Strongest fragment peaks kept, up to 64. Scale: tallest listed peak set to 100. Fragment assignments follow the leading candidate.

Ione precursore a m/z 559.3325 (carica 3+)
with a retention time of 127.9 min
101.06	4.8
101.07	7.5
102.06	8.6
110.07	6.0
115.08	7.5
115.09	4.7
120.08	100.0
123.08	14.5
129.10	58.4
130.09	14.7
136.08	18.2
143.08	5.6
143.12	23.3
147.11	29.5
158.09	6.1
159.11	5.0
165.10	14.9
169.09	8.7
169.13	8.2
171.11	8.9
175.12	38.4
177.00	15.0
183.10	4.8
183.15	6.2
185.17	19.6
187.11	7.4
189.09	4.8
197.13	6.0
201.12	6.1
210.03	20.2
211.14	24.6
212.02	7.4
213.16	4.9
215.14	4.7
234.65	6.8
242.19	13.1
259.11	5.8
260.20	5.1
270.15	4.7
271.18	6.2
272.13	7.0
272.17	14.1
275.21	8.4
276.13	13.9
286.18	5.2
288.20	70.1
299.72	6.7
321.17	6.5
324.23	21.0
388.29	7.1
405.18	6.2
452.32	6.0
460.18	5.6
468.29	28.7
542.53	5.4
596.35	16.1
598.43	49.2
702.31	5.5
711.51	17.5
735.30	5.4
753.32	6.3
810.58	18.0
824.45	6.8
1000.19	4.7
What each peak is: 147.11 [y1+ +K]; 275.21 [y2+ +K]; 388.29 [y3+ +I]; 598.43 [y5+ +PL]; 299.72 [y5++]; 711.51 [y6+ +I]; 810.58 [y7+ +V]; 276.13 [b2+ +FQ]; 405.18 [b3+ +E]; 753.32 [b6+ +FSN]; 129.10 [y1-H2O+]; 130.09 [y1-NH3+]; 259.11 [b2-NH3+]; 735.30 [b6-H2O+]; 324.23 [int. IPL]; 452.32 [int. PLIK]; 101.07 [imm. Q]; 102.06 [imm. E]; 120.08 [imm. F]
Candidates, best first:
* FQEFSNIVIPLIKK (0.99)
Modified residues: none; Formula: C81H130N18O20; Calculated mass: 1674.9709 Da; Error: +2.9 ppm; Explained intensity: 43%; Order not shown by the fragments: F1-Q2, F4-N6, P10-L11

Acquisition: The material is from Homo sapiens. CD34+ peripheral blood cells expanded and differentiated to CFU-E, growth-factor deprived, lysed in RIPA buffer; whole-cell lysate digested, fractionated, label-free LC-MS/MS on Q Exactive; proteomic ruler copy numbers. Sample conditions: strain: primary erythroid progenitor (CFU-E) cells; material: whole cell lysate; clinical group: healthy donor; treatment: unstimulated, growth factor deprived; method: label-free LC-MS/MS, Q Exactive. The sample was digested using trypsin. Peptides were fragmented with HCD.